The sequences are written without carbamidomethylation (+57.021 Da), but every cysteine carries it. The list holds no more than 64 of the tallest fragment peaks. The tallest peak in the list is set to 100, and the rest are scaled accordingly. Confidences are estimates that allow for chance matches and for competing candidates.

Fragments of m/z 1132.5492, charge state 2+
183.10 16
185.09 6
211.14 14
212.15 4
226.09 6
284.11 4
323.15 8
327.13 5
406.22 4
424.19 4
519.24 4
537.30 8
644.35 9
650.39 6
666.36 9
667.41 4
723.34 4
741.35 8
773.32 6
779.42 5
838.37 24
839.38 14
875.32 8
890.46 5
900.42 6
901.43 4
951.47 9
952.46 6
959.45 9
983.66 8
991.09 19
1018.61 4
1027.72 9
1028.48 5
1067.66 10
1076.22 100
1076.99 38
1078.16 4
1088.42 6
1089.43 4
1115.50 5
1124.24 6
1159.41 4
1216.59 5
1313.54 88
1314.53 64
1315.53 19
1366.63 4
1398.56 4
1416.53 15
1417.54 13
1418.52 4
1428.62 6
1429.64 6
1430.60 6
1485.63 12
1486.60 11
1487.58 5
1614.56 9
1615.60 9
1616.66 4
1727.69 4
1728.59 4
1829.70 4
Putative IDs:
1. LPPQTLEGDPGAEGEEGTTTVR(+10.01) (0.99)
Modifications: a heavy SILAC label on R22
Chemical formula: C88[13C]6H152N22[15N]4O38
Theoretical neutral mass: 2263.0844 Da
Mass error: -0.2 ppm
Matched intensity: 59%
Bonds covered: 13 of 21
Protein: 7SK snRNA methylphosphate capping enzyme (MEPCE, Q7L2J0)
Species: Homo sapiens
Order not fixed by the main ion series: P3-T5, G11-E13, G14-E15, G17-T20
Interpreted peaks:
1076.22  y(21)++
1313.54  y(13)
1314.53  y(13) isotope
183.10  a(2)
211.14  b(2)
1485.63  y(15)
1486.60  y(15) isotope
1027.72  y(20)++
1615.60  y(16) isotope
959.45  y(9)
951.47  b(9)
644.35  y(6)
1614.56  y(16)
537.30  b(5)
185.09  y(1)
650.39  b(6)
1428.62  y(14)
952.46  b(9) isotope
773.32  y(7)
1429.64  y(14) isotope
779.42  b(7)
1216.59  y(12)
1728.59  y(17) isotope
1018.61  y(20)-H2O++
519.24  b(5)-H2O
284.11  y(2)
1727.69  y(17)

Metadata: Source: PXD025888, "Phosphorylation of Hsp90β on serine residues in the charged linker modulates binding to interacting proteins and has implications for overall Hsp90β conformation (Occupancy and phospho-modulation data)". Species of origin: Homo sapiens. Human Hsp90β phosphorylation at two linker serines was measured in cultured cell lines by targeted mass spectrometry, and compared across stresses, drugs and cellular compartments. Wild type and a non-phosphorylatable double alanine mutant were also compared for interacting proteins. Instrument = Orbitrap Fusion. Fragment m/z values are accurate only to about 0.5.